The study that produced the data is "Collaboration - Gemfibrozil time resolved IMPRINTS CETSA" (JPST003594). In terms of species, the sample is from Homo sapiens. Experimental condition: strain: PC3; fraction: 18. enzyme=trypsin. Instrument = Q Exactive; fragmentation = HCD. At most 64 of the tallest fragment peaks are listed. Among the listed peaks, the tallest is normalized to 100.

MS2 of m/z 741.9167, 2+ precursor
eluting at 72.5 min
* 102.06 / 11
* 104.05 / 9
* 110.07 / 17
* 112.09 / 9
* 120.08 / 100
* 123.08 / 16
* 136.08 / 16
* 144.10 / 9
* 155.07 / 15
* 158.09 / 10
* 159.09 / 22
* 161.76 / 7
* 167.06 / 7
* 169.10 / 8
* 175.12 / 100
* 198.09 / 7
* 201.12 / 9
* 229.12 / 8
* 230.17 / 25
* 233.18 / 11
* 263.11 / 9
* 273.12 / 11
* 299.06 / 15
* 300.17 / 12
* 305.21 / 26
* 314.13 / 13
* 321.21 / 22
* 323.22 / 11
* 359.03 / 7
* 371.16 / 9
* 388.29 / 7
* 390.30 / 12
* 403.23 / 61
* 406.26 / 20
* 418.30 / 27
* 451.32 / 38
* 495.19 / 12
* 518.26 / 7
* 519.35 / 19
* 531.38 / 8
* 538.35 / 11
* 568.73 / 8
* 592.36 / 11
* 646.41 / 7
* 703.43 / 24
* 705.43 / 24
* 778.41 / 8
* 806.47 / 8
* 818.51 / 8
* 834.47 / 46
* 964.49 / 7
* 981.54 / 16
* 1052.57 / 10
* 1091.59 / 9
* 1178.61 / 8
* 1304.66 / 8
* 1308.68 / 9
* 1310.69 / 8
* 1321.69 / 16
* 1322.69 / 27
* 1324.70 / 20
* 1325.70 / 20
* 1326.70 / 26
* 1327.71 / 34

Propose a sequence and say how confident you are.
  [TMTpro]-TLWLFDIDR | 0.99

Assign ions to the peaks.
112.09 Imm-R-NH3
120.08 Imm-F
158.09 y1-NH3
159.09 Imm-W
175.12 y1
273.12 y2-NH3
305.21 tag ion
403.23 y3
406.26 b1
518.26 y4
519.35 b2
705.43 b3
778.41 y6
818.51 b4
964.49 y7

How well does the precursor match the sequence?
Theoretical m/z 741.9174; mass error -1.0 ppm.